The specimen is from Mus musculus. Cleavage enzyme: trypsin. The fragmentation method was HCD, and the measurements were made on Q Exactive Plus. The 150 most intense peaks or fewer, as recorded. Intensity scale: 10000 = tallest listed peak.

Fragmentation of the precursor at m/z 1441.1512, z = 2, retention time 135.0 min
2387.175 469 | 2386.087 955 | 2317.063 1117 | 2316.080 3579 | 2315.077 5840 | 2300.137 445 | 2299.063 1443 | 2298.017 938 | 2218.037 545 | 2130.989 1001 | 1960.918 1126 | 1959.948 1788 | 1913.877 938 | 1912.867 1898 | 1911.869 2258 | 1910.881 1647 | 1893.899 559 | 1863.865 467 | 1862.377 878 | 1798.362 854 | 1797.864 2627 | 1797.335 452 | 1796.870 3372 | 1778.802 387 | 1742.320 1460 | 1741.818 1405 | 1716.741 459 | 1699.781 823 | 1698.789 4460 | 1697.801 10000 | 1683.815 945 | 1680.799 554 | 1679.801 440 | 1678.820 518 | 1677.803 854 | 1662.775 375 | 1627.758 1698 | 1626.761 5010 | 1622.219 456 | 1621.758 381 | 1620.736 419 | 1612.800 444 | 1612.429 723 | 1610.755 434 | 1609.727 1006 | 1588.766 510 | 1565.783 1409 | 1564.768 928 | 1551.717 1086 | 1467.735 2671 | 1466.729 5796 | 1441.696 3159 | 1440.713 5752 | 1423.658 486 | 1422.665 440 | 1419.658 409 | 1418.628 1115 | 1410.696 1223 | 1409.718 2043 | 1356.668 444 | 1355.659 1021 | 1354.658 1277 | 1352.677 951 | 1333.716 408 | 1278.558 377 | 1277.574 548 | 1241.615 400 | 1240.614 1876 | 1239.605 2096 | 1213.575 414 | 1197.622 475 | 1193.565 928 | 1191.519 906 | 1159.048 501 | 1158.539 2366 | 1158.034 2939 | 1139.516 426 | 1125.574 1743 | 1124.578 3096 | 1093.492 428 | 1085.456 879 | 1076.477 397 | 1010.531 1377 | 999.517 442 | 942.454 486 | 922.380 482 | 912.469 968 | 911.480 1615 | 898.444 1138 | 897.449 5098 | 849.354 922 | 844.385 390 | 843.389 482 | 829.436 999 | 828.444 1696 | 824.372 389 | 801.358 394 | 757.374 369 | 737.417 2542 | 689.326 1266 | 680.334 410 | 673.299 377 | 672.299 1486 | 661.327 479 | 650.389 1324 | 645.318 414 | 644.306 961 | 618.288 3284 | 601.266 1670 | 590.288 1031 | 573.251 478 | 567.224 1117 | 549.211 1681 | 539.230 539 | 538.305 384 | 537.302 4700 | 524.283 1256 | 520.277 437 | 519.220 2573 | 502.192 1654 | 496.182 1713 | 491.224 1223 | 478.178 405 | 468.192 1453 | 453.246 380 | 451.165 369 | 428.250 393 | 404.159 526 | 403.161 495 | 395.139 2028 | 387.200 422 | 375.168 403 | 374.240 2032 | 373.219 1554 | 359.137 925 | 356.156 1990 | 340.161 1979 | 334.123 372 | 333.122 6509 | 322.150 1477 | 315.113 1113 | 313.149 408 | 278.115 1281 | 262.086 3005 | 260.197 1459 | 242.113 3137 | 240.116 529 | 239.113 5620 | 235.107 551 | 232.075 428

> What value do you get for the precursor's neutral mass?
Neutral mass = 2 × (m/z − 1.00728) = 2880.288 Da.

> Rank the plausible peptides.
  TC[Carbamidomethyl]AYAPSGNYVAC[Carbamidomethyl]GGLDNIC[Carbamidomethyl]SIYNLK (99%)

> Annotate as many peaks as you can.
1697.80 y15, 333.12 b3, 2315.08 y21, 1466.73 y13, 897.45 y7, 1626.76 y14, 537.30 y4, 2316.08 y21 isotope, 1796.87 y16, 618.29 internal PSGNYV, 242.11 internal PSG, 1124.58 y9, 262.09 b2, 1158.03 y21++, 1467.74 y13 isotope, 1797.86 y16 isotope, 519.22 internal PSGNY, 737.42 y6, 1158.54 y21++ isotope, 1239.61 y10, 1409.72 y12, 374.24 y3, 395.14 internal C[Carbamidomethyl]AY, 356.16 internal PSGN, 1240.61 y10 isotope, 1959.95 y17, 1125.57 y9 isotope, 496.18 b4, 1627.76 y14 isotope, 549.21 b5-H2O, 260.20 y2, 468.19 a4, 1010.53 y8, 650.39 y5, 278.12 internal NY, 567.22 b5, 315.11 b3-H2O, 1609.73 y14-NH3, 2130.99 y19, 2386.09 y22, 1352.68 y11, 1193.57 y22++, 1680.80 y15-H2O isotope, 235.11 internal AY, 2218.04 y20, 539.23 a5, 1159.05 y21++ 2nd isotope, 922.38 b9, 1679.80 y15-H2O, 520.28 y4-NH3, 232.08 internal C[Carbamidomethyl]A, 313.15 internal APSG, 478.18 b4-H2O, 1241.62 y10 2nd isotope, 538.31 y4 isotope, 334.12 b3 isotope

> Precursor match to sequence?
The m/z should be 1441.1513 in theory, so the error is -0.1 ppm.